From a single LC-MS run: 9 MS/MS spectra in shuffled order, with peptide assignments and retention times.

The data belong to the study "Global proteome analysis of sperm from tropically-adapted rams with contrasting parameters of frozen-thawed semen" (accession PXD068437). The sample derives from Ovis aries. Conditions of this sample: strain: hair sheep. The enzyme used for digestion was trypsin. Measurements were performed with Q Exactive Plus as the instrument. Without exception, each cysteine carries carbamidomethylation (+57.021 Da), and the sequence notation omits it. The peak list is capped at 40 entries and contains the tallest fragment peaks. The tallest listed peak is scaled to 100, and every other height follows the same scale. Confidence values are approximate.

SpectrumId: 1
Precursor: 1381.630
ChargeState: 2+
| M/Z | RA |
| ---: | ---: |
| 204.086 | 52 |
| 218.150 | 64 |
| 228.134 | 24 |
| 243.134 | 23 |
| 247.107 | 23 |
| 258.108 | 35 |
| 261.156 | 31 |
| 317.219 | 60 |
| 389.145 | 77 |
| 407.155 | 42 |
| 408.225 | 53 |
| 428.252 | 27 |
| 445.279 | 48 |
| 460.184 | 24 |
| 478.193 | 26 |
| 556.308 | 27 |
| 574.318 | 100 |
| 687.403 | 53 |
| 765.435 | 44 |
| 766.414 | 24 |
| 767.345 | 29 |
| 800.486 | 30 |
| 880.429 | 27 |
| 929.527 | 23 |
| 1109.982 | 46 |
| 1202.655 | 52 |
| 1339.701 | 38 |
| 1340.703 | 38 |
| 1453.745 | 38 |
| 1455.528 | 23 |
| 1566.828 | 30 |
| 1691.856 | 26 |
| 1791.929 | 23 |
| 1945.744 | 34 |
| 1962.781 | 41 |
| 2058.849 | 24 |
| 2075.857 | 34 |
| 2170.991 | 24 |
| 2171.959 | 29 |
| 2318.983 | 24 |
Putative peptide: EYNANSCDQNLNHCLELIEQVAK (confidence 99%)
Fragment annotation:
y2	218.15
y3	317.22
y4	445.28
y5	574.32
y6	687.40
y7	800.49
y8	929.53
y10	1202.66
y11	1339.70
y12	1453.75
y13	1566.83
b3	407.16
b4	478.19
b16	1962.78
b17	2075.86
y4-NH3	428.25
y5-H2O	556.31
b3-H2O	389.15
b4-H2O	460.18
b16-NH3	1945.74
internal NL	228.13
internal LE	243.13
internal EQ	258.11
y11 13C	1340.70
Recorded at 78.7 min

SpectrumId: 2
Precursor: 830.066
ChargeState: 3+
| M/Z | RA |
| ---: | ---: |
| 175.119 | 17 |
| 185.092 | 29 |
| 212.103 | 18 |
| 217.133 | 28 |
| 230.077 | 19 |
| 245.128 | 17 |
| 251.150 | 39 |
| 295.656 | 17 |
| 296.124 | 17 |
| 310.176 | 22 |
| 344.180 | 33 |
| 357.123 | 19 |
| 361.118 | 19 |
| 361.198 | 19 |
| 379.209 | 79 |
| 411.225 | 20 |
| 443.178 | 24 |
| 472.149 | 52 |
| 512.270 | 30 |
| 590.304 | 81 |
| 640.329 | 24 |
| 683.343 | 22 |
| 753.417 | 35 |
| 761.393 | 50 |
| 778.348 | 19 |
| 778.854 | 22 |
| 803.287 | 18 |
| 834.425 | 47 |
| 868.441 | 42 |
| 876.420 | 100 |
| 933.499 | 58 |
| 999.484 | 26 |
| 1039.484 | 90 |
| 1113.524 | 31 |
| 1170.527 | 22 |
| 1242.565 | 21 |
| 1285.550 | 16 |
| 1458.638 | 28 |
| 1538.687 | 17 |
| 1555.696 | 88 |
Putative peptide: IHQPNPFVPSEENMDLQTTYK (confidence 99%)
Fragment annotation:
y2	310.18
y3	411.23
y4	512.27
y5	640.33
y6	753.42
y7	868.44
y8	999.48
y9	1113.52
y10	1242.57
y12	1458.64
y13	1555.70
y13^2	778.35
b2	251.15
b3	379.21
b5	590.30
b5^2	295.66
b6^2	344.18
b7	834.43
b8	933.50
b18^2	1039.48
b3-H2O	361.20
internal PS	185.09
internal PN	212.10
internal PF-CO	217.13
internal PF	245.13
internal NMD	361.12
internal PSEE	443.18
y13^2 13C	778.85
Recorded at 52.5 min

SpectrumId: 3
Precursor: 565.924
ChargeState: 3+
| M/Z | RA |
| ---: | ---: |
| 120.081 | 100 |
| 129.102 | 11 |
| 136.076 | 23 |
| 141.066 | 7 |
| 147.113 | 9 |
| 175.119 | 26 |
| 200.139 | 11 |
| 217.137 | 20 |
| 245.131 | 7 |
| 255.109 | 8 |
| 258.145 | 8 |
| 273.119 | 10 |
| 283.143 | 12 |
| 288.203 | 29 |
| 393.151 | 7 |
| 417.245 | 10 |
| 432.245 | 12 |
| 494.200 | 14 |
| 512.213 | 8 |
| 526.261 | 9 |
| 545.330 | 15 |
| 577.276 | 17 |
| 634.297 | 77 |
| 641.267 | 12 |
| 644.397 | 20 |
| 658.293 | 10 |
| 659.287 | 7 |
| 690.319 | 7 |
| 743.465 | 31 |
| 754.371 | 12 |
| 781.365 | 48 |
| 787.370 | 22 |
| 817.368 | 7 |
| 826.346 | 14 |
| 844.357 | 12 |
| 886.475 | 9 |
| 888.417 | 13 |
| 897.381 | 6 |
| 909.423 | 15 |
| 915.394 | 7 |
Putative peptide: EGSHTFQGAFGCELR (confidence 99%)
Fragment annotation:
y1	175.12
y2	288.20
y3	417.25
y4	577.28
y5	634.30
y6	781.37
y8	909.42
b5	512.21
b8	844.36
b9	915.39
b4-H2O	393.15
b5-H2O	494.20
b6-H2O	641.27
b8-H2O	826.35
b9-H2O	897.38
imm F	120.08
Further peaks fit a co-eluting peptide: GTNIVVLGVEK (2+), giving y1 147.11, b3 273.12, y4 432.25, y5 545.33, y6 644.40, y7 743.47
Recorded at 38.8 min

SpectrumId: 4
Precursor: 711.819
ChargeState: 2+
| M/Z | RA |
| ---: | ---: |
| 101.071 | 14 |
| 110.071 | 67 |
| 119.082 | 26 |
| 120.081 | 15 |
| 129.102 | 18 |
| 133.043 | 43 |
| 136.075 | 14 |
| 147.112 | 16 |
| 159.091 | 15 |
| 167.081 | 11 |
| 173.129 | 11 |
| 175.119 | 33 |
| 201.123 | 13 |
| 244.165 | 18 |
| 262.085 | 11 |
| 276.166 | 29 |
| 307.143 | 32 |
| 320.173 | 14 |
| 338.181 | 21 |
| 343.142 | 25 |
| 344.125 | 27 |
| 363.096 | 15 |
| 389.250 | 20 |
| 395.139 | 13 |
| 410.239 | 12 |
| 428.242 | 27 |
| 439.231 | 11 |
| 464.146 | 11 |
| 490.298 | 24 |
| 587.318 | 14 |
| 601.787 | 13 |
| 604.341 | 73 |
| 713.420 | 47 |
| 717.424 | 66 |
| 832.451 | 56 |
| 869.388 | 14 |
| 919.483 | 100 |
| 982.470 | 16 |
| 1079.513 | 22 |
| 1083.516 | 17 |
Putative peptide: (-17.03)-QMTCSDINTLTR (confidence 99%)
Fragment annotation:
y1	175.12
y2	276.17
y3	389.25
y4	490.30
y5	604.34
y6	717.42
y7	832.45
y8	919.48
y9	1079.51
b3	344.13
y5-NH3	587.32
internal TC	262.09
internal CSD	363.10
internal TCSD	464.15
imm Q	101.07
imm C(cam)	133.04
Recorded at 45.8 min

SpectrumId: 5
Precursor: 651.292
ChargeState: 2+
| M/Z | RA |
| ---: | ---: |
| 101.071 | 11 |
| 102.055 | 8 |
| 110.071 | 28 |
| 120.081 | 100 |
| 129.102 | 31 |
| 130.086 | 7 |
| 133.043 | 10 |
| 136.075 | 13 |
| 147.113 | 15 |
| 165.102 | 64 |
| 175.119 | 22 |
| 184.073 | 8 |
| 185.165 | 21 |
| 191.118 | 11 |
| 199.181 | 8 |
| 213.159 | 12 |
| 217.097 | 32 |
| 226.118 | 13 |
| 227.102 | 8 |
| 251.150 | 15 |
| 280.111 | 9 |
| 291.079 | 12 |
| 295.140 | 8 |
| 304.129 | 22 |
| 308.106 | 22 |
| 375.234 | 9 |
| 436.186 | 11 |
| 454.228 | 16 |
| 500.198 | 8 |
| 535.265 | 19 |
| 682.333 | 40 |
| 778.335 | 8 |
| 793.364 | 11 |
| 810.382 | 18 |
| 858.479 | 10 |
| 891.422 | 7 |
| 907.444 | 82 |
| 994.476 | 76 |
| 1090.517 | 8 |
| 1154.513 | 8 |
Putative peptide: FCSPQFCSLR (confidence 99%)
Fragment annotation:
y1	175.12
y3	375.23
y4	535.27
y5	682.33
y7	907.44
y7^2	454.23
y8	994.48
y9	1154.51
b2	308.11
y6-NH3	793.36
a2	280.11
internal PQ	226.12
imm Q	101.07
imm F	120.08
imm C(cam)	133.04
Recorded at 41.4 min

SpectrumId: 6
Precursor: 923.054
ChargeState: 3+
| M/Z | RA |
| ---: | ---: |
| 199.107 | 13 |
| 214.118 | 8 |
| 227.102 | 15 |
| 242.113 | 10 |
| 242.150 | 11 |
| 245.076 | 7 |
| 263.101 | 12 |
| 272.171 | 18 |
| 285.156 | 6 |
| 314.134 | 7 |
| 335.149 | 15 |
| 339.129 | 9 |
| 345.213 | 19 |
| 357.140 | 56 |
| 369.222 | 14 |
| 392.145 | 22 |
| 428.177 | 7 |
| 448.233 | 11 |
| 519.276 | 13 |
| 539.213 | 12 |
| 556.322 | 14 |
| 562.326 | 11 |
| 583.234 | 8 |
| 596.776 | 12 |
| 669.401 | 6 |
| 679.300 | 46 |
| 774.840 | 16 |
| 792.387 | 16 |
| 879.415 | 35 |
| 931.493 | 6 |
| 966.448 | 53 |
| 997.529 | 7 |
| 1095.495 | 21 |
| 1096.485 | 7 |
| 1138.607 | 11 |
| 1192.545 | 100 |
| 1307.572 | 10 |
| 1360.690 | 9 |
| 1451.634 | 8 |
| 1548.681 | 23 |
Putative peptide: FDEFFSQSCAPGSDPESSLCALCR (confidence 99%)
Fragment annotation:
y2	335.15
y3	448.23
y5	679.30
y6	792.39
y7	879.42
y8	966.45
y9	1095.50
y10	1192.55
y10^2	596.78
y11	1307.57
y13	1451.63
y14	1548.68
y14^2	774.84
b2	263.10
b3	392.15
b4	539.21
internal PE-CO	199.11
internal PE	227.10
internal PGS	242.11
internal DE	245.08
internal PES	314.13
internal PGSD	357.14
internal PGSDPE	583.23
Recorded at 75.2 min

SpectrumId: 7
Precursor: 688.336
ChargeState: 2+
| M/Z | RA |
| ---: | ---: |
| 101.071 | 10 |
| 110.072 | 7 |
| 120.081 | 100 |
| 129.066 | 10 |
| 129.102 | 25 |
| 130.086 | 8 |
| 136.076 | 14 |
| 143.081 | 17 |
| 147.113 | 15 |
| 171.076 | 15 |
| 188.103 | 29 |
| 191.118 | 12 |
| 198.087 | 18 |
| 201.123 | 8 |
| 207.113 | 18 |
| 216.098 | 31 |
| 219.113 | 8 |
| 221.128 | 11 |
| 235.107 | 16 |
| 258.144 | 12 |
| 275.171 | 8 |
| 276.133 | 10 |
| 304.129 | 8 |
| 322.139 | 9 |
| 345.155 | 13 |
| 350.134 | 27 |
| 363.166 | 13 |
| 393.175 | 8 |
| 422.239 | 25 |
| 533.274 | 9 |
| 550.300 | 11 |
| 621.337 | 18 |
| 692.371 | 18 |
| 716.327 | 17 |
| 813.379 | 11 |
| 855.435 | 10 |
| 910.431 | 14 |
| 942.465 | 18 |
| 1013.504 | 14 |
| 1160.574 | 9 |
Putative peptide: NTFASYAAQFQK (confidence 99%)
Fragment annotation:
y1	147.11
y2	275.17
y3	422.24
y4	550.30
y5	621.34
y6	692.37
y7	855.44
y8	942.47
y9	1013.50
y10	1160.57
b2	216.10
b3	363.17
y1-H2O	129.10
y1-NH3	130.09
y2-NH3	258.14
y4-NH3	533.27
b2-H2O	198.09
b3-H2O	345.16
a2	188.10
internal AA	143.08
internal FA-CO	191.12
internal FA	219.11
internal QF	276.13
internal ASY-H2O	304.13
internal ASY	322.14
internal ASYA	393.18
imm Q	101.07
imm F	120.08
imm Y	136.08
Further peaks fit a co-eluting peptide: SFDIPPPPMDEK (2+), giving b2 235.11, b3 350.13, y6 716.33, y7 813.38, y8 910.43
Recorded at 49.4 min

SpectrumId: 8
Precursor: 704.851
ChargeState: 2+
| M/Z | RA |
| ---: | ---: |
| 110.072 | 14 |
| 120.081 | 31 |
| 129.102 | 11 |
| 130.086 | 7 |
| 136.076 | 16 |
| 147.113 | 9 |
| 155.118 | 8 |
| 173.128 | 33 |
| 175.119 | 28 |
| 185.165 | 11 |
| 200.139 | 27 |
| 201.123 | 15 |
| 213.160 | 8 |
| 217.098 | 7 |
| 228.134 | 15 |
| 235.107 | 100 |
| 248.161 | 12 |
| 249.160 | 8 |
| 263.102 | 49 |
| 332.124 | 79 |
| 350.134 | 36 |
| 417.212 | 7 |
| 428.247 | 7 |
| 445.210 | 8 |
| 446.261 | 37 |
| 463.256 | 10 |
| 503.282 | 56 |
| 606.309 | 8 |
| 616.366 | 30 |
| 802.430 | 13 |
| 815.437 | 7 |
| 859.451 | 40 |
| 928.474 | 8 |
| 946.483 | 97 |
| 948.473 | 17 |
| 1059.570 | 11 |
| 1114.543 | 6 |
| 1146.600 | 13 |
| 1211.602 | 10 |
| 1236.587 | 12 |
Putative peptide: DFSISGGELGPTTK (confidence 99%)
Fragment annotation:
y1	147.11
y2	248.16
y4	446.26
y5	503.28
y6	616.37
y8	802.43
y9	859.45
y10	946.48
y11	1059.57
y12	1146.60
b2	263.10
b3	350.13
y1-H2O	129.10
y1-NH3	130.09
y4-H2O	428.25
y10-H2O	928.47
b3-H2O	332.12
b4-H2O	445.21
a2	235.11
internal SI-CO	173.13
internal SI	201.12
imm F	120.08
Recorded at 44.2 min

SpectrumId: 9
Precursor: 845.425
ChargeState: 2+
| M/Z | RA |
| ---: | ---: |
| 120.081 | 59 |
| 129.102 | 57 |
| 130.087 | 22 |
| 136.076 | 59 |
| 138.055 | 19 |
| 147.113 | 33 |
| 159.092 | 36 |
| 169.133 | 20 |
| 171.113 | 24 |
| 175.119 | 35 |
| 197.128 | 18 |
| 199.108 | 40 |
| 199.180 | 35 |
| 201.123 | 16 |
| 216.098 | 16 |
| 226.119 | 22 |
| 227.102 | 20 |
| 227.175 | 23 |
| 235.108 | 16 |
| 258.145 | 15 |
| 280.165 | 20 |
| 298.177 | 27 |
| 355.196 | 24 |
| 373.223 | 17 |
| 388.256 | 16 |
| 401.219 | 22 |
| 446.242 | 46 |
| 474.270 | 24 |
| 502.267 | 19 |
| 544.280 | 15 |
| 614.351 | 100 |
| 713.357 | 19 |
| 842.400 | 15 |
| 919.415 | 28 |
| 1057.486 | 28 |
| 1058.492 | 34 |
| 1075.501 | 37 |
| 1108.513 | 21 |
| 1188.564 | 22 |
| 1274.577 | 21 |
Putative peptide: TPVGFIGVGNMGNPMAK (confidence 99%)
Fragment annotation:
y1	147.11
y4	446.24
y9	919.42
y11	1075.50
b2	199.11
b3	298.18
b4	355.20
b5	502.27
y1-H2O	129.10
y1-NH3	130.09
y2-NH3	201.12
b3-H2O	280.17
a2	171.11
a5	474.27
internal PVGF	401.22
imm F	120.08
Recorded at 60.0 min